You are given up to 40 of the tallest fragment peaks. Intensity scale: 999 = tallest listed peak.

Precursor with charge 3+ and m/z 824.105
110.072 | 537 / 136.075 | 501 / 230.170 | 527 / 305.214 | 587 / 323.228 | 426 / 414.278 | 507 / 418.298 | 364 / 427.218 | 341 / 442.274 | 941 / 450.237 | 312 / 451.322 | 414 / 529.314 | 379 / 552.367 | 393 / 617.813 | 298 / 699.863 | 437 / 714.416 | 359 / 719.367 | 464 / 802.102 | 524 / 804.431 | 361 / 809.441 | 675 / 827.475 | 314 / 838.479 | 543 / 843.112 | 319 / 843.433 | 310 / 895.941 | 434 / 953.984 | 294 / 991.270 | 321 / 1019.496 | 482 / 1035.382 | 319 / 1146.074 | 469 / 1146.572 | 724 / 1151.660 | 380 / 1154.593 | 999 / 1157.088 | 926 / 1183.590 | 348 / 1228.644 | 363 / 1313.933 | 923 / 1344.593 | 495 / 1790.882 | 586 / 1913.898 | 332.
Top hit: (+304.21)-HSQAVEELAEQLEQTK(+304.21) with a sodium ion in place of a proton (+21.982 Da) (unlocalised)
Assignment confidence: 25%
Close rivals: something unlisted, probability 75%
Precursor neutral mass: 2469.293 Da
Fragment matches: 451.322 [y1 +K(+304.21)], 552.367 [y2 +T], 442.274 [b1 +(+304.21)-H], 529.314 [b2 +S], 827.475 [b5 +QAV], 1790.882 [b13], 895.941 [b13++], 414.278 [a1], 110.072 [imm(H)], 305.214 [tag ion]

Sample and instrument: The biological material was derived from Homo sapiens. Sample details: run type: fraction series; material: spinal cord tissue; extract: high-pH reversed-phase peptide fraction; fraction: 60. Proteins were cut into peptides with trypsin. Mass spectrometer Orbitrap Astral, fragmentation HCD.